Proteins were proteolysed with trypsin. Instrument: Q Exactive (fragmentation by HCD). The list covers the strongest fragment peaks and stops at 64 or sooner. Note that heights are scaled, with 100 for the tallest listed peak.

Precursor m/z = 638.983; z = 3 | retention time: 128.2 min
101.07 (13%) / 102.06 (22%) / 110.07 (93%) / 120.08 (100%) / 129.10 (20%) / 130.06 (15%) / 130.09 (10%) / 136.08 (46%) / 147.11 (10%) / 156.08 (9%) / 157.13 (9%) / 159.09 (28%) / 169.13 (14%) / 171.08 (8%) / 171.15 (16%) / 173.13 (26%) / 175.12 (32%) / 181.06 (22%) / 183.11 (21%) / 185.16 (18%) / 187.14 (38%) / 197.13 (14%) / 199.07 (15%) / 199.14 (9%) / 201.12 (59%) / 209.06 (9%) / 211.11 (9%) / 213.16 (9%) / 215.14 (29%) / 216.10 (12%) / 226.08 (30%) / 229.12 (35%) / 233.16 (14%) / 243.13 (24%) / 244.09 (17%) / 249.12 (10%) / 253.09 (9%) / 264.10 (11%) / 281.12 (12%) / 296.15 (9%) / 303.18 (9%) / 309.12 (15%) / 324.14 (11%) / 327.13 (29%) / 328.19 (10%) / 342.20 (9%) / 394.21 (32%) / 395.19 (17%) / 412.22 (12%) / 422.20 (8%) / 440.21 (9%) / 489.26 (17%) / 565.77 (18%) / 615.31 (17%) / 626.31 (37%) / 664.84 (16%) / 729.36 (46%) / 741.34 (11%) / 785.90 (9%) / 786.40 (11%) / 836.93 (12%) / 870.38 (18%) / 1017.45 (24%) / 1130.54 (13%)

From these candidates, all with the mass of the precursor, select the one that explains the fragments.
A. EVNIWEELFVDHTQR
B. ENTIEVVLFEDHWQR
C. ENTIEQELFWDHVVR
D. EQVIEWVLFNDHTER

B

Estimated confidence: 0.99
Peak assignments: Imm-Q at 101.07, a1 at 102.06, Imm-H at 110.07, Imm-F at 120.08, Imm-W at 159.09, int VV-CO at 171.15, y1 at 175.12, int VL-CO at 185.16, int TI-CO at 187.14, int TI-H2O at 197.13, int VV at 199.14, int EV-CO at 201.12, int EV-H2O at 211.11, int VL at 213.16, int TI at 215.14, a2 at 216.10, b2-H2O at 226.08, int EV at 229.12, int IE at 243.13, b2 at 244.09, int DH at 253.09, int HW-CO at 296.15, y2 at 303.18, int HW at 324.14, b3-H2O at 327.13, int EVV at 328.19, int IEV at 342.20, b4-H2O at 440.21, y3 at 489.26, y8(2+) at 565.77, y9(2+) at 615.31, y4 at 626.31, y10(2+) at 664.84, y11(2+) at 729.36, y5 at 741.34, y12(2+) at 785.90, y12(2+) 13C at 786.40, y6 at 870.38, y7 at 1017.45, y8 at 1130.54